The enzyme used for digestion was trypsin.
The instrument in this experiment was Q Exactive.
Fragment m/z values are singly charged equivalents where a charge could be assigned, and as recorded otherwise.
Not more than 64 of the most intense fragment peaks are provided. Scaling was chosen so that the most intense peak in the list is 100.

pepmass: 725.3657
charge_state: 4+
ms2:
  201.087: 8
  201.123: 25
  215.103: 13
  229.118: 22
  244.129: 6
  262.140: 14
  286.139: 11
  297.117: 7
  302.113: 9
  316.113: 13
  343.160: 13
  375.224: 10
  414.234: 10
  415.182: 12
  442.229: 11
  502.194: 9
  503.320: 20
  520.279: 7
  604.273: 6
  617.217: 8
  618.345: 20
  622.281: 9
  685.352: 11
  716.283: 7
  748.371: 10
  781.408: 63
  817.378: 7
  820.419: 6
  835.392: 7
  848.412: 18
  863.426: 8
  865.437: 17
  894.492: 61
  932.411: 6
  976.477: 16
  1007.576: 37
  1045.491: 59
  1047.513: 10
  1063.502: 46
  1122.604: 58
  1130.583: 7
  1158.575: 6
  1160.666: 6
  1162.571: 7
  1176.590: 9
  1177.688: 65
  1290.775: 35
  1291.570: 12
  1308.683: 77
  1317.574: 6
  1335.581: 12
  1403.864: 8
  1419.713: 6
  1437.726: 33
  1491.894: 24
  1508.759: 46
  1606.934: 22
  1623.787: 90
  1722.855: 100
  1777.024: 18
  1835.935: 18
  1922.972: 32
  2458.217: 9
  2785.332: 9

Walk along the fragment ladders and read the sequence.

The neutral mass calculated from the precursor m/z 725.3657 and charge 4+ is 2897.434 Da.

Start at 19.018 (water plus a proton) and follow the y series from the C-terminus:
y2 262.140: +243.122 = maybe D + K, or R + S; order not shown
y3 375.224: +113.084 = L/I
y4 503.320: +128.096 = K
y5 618.345: +115.025 = D
y6 781.408: +163.063 = Y
y7 894.492: +113.084 = L/I
y8 1007.576: +113.084 = L/I
y9 1122.604: +115.028 = D
y10 1308.683: +186.079 = W
y11 1437.726: +129.043 = E
y12 1508.759: +71.033 = A
y13 1623.787: +115.028 = D
y14 1722.855: +99.068 = V
y15 1835.935: +113.080 = L/I
y16 1922.972: +87.037 = S
MH+ minus the last y ion: 975.47 = a stretch that the mass alone does not identify

b fragments, read from the N-terminus, starting with one proton (1.007):
b2 229.118: +228.111 = maybe D + L/I, or E + V, or M + P; order not shown
b3 343.160: +114.042 = N
b4 442.229: +99.069 = V
b6 685.352: +243.123 = maybe D + K, or R + S; order not shown
b7 848.412: +163.060 = Y
b8 976.477: +128.065 = Q
b9 1063.502: +87.025 = S
b10 1176.590: +113.088 = L/I

That gives [228.111]NV[243.123]YQSLVDAEWDLLYDKL[243.122]; these steps do not settle the rest. Each L may be isoleucine.

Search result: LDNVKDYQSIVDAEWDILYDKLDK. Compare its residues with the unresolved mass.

Gap 228.111 -> LD (228.111)
Gap 243.123 -> KD (243.122)
Gap 243.122 -> DK (243.122)
Its calculated mass is 2897.433 Da, and the precursor gives 2897.434.

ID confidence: 99%
Annotation:
internal AE: 201.087
a2: 201.123
internal VD: 215.103
b2: 229.118
y2-H2O: 244.129
y2: 262.140
internal VDA: 286.139
internal WD: 302.113
internal DAE: 316.113
b3: 343.160
y3: 375.224
a4: 414.234
internal VDAE: 415.182
b4: 442.229
internal DAEW: 502.194
y4: 503.320
internal LYDK: 520.279
y5: 618.345
b6: 685.352
y6: 781.408
a7: 820.419
b7: 848.412
y7: 894.492
b8: 976.477
y8: 1007.576
b9-H2O: 1045.491
b9: 1063.502
y9: 1122.604
b10-H2O: 1158.575
b10: 1176.590
y10: 1308.683
y11-H2O: 1419.713
y11: 1437.726
y12: 1508.759
y13: 1623.787
y14: 1722.855
y15: 1835.935
y16: 1922.972
y23: 2785.332